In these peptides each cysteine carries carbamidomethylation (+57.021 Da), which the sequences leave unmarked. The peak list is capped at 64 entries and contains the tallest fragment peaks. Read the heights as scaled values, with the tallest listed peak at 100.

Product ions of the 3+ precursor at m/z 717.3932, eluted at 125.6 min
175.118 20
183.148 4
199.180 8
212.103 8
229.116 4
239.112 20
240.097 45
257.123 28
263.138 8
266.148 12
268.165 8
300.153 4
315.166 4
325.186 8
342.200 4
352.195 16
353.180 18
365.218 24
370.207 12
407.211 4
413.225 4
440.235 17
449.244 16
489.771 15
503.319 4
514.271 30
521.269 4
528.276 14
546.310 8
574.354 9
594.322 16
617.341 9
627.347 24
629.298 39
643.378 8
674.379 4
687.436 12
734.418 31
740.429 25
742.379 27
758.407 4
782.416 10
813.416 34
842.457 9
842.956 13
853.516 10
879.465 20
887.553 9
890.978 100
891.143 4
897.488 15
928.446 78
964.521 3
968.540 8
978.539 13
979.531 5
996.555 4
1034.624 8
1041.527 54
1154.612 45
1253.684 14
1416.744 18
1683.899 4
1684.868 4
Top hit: QQLPPAVYVLIDAIDTTHR, 0.99
Elemental formula: C97H156N26O29 | Matched intensity: 84% | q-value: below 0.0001 | From protein: Iron(III) enterobactin esterase (fes, P13039) | Protein positions: 222-240 | Protein's organism: Escherichia coli | Observed mass: 2149.158 Da | Order taken from the database: P5-A6, T17-H18
Explained peaks: {"y1": 175.118, "y3": 413.225, "y4": 514.271, "y5": 629.298, "y6": 742.379, "y7": 813.416, "y7^2+": 407.211, "y8": 928.446, "y9": 1041.527, "y9^2+": 521.269, "y10": 1154.612, "y11": 1253.684, "y11^2+": 627.347, "y12": 1416.744, "y13^2+": 758.407, "y15": 1683.899, "y15^2+": 842.457, "y16^2+": 890.978, "y16^3+": 594.322, "b2": 257.123, "b3": 370.207, "b7": 734.418, "b8": 897.488, "b9": 996.555, "b2-H2O": 239.112, "b2-NH3": 240.097, "b3-H2O": 352.195, "b3-NH3": 353.180, "b4-H2O": 449.244, "b5-H2O": 546.310, "b6-H2O": 617.341, "b8-H2O": 879.465, "b9-H2O": 978.539, "b9-NH3": 979.531, "int(ID)": 229.116, "int(VY)": 263.138, "int(PPA)": 266.148, "int(PAV)": 268.165, "int(IDA)": 300.153, "int(LID)": 342.200, "int(PPAV)": 365.218, "int(PPAVY)": 528.276, "int(PAVYVL)": 643.378, "y15^2+ 13C": 842.956}

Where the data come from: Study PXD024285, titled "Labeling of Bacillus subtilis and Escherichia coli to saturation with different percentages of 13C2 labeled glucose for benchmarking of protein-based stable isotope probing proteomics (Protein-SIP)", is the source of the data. The study's record names Escherichia coli and Bacillus subtilis subsp. subtilis 6051-HGW. Cell pellets lysed in SDS/DTT buffer at 95 °C, FASP tryptic digestion; 400-800 ng peptides on C18 precolumn and 50 cm PepMap C18 column, 140 min gradient, Q Exactive Plus, MS1 resolution 70,000, data-dependent MS/MS. The peptides come from proteins digested with trypsin. Recorded with HCD fragmentation (instrument: Q Exactive Plus).